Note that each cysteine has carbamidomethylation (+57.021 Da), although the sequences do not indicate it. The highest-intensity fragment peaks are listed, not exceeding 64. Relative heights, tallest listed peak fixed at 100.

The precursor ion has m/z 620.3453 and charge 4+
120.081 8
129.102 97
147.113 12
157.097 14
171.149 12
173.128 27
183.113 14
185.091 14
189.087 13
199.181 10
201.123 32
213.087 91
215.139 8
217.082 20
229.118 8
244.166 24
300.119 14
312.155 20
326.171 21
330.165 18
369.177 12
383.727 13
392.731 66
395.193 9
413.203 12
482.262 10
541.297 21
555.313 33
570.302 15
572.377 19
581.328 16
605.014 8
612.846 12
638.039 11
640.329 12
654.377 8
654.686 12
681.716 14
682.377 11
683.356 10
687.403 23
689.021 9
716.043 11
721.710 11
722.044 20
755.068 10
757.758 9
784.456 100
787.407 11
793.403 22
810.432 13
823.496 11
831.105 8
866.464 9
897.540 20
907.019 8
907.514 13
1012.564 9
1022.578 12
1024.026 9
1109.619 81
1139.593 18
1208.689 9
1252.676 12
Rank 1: ISEIQSILTGDIVPDLPDSLKPK (99%)
Mods: none; Formula: C111H188N26O37; Precursor error: -4.3 ppm; Matched intensity: 70%; Observed mass: 2477.352 Da
Annotation: 147.113 -> y1; 244.166 -> y2; 572.377 -> y5; 687.403 -> y6; 784.456 -> y7; 392.731 -> y7^2+; 897.540 -> y8; 1012.564 -> y9; 1109.619 -> y10; 555.313 -> y10^2+; 1208.689 -> y11; 201.123 -> b2; 330.165 -> b3; 129.102 -> y1-H2O; 383.727 -> y7-H2O^2+; 183.113 -> b2-H2O; 312.155 -> b3-H2O; 640.329 -> b6-H2O; 1139.593 -> b11-H2O; 1252.676 -> b12-H2O; 173.128 -> a2; 185.091 -> int. PD-CO; 189.087 -> int. SE-CO; 213.087 -> int. PD; 215.139 -> int. LT; 217.082 -> int. SE; 229.118 -> int. DI; 300.119 -> int. PDS; 326.171 -> int. PDL; 413.203 -> int. LPDS; 541.297 -> int. PDSLK

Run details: Digestion: trypsin. MS instrument: Orbitrap Exploris 480 | fragmentation: HCD.